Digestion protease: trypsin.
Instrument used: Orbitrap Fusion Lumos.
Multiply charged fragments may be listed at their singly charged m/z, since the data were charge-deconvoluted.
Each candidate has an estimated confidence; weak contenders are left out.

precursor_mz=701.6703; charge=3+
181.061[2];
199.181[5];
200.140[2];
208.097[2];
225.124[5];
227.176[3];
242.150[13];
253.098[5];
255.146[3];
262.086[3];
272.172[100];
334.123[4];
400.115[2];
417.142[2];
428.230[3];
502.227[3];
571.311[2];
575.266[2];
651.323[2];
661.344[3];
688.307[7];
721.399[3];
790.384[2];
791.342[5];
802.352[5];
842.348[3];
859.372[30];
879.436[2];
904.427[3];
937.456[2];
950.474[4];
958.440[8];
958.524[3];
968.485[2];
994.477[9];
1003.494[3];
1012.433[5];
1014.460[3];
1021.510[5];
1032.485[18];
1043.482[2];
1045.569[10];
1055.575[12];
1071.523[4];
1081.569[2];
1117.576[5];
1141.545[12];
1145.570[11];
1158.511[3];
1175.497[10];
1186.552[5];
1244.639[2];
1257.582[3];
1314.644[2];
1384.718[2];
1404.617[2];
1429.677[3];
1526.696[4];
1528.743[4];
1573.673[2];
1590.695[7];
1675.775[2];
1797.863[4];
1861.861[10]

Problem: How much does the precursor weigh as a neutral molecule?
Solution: First m/z − 1.00728, then × 3: 2101.989 Da.

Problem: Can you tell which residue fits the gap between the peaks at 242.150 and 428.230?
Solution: Between the peaks lies a gap of 186.080, matching tryptophan (W), for which the residue mass is 186.079.

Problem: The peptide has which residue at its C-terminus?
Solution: Arginine, symbol R.

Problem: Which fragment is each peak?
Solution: 272.172: y2, 502.227: y4, 688.307: y5, 802.352: y6, 859.372: y7, 958.440: y8, 1071.523: y9, 1186.552: y10, 1314.644: y11, 1429.677: y12, 1528.743: y13, 1675.775: y14, 1861.861: y15, 242.150: b2, 428.230: b3, 575.266: b4, 1032.485: b8, 1145.570: b9, 1244.639: b10, 255.146: y2-NH3, 842.348: y7-NH3, 1797.863: y15-CH4SO, 225.124: b2-NH3, 968.485: b8-CH4SO, 1081.569: b9-CH4SO, 1117.576: a9, 334.123: int WM(ox), 417.142: int WDD

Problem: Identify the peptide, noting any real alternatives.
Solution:
1. LQWM(ox)VDKDLVGNWDDPR [very high, 99%]

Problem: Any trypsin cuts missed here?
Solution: The number of missed sites is 1: after K7.

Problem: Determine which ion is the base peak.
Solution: That peak, m/z 272.172, is y2: the last 2 residues (PR), charge 1+.